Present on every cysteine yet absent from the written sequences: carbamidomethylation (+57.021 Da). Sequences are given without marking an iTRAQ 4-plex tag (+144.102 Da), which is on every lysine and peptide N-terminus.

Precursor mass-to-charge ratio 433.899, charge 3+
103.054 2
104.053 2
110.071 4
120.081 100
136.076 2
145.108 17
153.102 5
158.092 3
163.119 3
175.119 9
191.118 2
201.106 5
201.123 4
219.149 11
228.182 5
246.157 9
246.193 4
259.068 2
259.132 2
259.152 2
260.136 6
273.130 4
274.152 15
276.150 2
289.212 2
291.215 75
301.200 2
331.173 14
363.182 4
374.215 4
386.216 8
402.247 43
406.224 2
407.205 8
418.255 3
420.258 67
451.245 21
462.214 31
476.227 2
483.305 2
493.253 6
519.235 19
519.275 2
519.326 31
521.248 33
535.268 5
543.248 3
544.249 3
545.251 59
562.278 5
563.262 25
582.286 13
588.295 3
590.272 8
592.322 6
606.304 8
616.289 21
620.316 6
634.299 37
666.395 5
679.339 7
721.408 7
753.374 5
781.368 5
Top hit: EGMTAFVEK (confidence 99%)
Chemical formula: C52[13C]6H94N12[15N]2O17S | Monoisotopic mass: 1298.6784 Da | Bond coverage: 8 of 8 | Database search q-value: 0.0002 | Species: Mus musculus | Order not shown by the fragments: none
Ions assigned: 104.053 [Imm-M]; 120.081 [Imm-F]; 145.108 [cleaved tag]; 246.157 [a1]; 274.152 [b1]; 291.215 [y1]; 331.173 [b2]; 402.247 [y2-H2O]; 420.258 [y2]; 462.214 [b3]; 519.326 [y3]; 535.268 [a4]; 545.251 [b4-H2O]; 563.262 [b4]; 606.304 [a5]; 616.289 [b5-H2O]; 634.299 [b5]; 666.395 [y4]; 753.374 [a6]; 781.368 [b6]

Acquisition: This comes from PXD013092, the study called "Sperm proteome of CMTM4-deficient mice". The sample is from Mus musculus. Experimental condition: material: sperm; itraq mix: Cmtm4 knockout and wild type. Proteins were subjected to digestion with trypsin. Instrument of acquisition: Q Exactive.